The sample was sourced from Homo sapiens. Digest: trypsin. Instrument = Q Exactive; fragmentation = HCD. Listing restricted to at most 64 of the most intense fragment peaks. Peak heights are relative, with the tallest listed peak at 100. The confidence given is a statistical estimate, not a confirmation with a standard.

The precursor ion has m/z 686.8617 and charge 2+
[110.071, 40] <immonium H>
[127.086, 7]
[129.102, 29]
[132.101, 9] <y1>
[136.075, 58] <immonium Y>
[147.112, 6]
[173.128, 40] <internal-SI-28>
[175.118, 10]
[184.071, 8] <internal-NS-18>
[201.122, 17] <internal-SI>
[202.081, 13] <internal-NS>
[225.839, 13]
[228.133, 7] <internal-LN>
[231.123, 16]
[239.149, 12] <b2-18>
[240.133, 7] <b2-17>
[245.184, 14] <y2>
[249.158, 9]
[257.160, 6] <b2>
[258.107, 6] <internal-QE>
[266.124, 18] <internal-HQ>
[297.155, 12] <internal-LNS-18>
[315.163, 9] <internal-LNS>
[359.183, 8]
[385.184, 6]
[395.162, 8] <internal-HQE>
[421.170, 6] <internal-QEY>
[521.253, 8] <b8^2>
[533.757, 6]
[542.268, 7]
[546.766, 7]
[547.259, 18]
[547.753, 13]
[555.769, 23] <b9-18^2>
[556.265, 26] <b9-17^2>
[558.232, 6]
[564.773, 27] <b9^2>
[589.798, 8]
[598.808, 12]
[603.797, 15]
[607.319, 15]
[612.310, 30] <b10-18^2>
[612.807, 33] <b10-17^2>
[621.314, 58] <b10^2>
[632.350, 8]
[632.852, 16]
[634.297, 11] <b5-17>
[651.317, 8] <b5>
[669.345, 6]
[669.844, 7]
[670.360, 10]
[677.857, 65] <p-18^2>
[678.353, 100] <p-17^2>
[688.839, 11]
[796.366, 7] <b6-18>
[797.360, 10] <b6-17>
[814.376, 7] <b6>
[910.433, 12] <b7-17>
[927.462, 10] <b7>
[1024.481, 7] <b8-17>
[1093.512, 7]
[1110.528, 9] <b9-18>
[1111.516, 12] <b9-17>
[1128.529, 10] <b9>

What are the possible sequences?
QKHQEYLNSIL - confident

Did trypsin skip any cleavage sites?
1 in total, after K2.